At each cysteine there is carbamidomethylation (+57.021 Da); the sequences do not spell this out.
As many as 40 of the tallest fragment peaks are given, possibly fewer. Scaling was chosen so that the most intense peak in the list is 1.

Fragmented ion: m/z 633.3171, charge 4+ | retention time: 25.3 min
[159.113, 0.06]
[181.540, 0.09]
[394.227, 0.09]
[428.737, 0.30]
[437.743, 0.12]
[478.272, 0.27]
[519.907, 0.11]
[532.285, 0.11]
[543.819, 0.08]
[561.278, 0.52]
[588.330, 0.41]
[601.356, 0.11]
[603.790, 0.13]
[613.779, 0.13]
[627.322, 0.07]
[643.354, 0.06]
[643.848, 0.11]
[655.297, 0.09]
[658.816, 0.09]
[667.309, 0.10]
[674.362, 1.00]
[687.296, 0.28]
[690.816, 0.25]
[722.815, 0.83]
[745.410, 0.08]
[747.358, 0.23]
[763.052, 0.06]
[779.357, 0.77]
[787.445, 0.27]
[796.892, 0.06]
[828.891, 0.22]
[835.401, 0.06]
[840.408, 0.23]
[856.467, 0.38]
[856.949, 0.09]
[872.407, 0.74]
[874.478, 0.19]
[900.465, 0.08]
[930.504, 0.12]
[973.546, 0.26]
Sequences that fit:
* RFAADIISVLAM(ox)TM(ox)SGERECLK, probability 0.90
Precursor error: +0.1 ppm
Intensity explained: 81%
Protein match: 26S proteasome non-ATPase regulatory subunit 2 (PSMD2, Q13200)
Location: 120-141
Protein's organism: Homo sapiens
Precursor neutral mass: 2529.239 Da
Order not fixed by the main ion series: R1-D5, T13-K22
Assigned peaks: 394.227 = b7 2+; 428.737 = b8-H2O 2+; 437.743 = b8 2+; 478.272 = b9-H2O 2+; 519.907 = y13 3+; 543.819 = b10 2+; 561.278 = b5; 613.779 = y10 2+; 643.848 = b12-H2O 2+; 655.297 = y11-CH4SO 2+; 674.362 = b6; 687.296 = y11 2+; 690.816 = y12-CH4SO 2+; 722.815 = y12 2+; 747.358 = y13-CH4SO 2+; 779.357 = y13 2+; 787.445 = b7; 796.892 = y14-CH4SO 2+; 828.891 = y14 2+; 840.408 = b16-NH3 2+; 856.467 = b8-H2O; 872.407 = y15 2+; 874.478 = b8; 973.546 = b9

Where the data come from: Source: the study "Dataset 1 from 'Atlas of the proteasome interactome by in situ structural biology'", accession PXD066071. The sample was obtained from Homo sapiens. Conditions of this sample: treatment: in situ SDA crosslinking with UV; fraction: SEC fraction 6. For digestion, trypsin was used. Instrument used: Orbitrap Eclipse.